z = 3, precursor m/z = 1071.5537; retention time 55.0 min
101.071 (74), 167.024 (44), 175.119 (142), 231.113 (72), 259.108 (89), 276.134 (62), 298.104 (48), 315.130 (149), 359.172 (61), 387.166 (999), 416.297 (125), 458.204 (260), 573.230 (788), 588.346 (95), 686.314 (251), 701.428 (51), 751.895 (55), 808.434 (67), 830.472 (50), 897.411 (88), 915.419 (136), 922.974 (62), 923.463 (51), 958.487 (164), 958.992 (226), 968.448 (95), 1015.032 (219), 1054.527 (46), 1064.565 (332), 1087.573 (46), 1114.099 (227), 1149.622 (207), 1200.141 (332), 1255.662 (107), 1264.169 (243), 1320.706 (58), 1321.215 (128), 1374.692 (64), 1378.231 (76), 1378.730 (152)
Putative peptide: (pyro)-QFQADLQTAVVIANDIKSEAQEEIGDLKR - confident
Theoretical neutral mass: 3211.6361 Da
Explained intensity: 98%
Backbone bonds with an ion: 21 of 28
Organism: Homo sapiens
Assigned peaks: immonium Q (101.071) | y_1+ (175.119) | a_2+ (231.113) | b_2+ (259.108) | internal-FQ (276.134) | internal-QAD (315.130) | a_3+ (359.172) | b_3+ (387.166) | y_3+ (416.297) | b_4+ (458.204) | b_5+ (573.230) | y_5+ (588.346) | b_6+ (686.314) | y_6+ (701.428) | y_13++ (751.895) | y_14++ (808.434) | y_7+ (830.472) | b_8-H2O+ (897.411) | b_8+ (915.419) | y_16++ (922.974) | y_17++ (958.487) | y_17++ iso1 (958.992) | b_9-H2O+ (968.448) | y_18++ (1015.032) | b_20-H2O++ (1054.527) | y_19++ (1064.565) | y_9+ (1087.573) | y_20++ (1114.099) | y_21++ (1149.622) | y_22++ (1200.141) | y_23-NH3++ (1255.662) | y_23++ (1264.169) | y_24++ (1320.706) | y_24++ iso1 (1321.215) | y_12+ (1374.692) | y_25++ (1378.231) | y_25++ iso1 (1378.730)

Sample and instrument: This sample is of Homo sapiens origin. Recorded for this sample: clinical group: histologically normal; time: fetal; material: ovary; extract: basic reversed-phase peptide fractionation; method: basic reversed-phase fractionation, LTQ Orbitrap Velos; fraction: 11. Protease used: trypsin. Method used for fragmentation: HCD.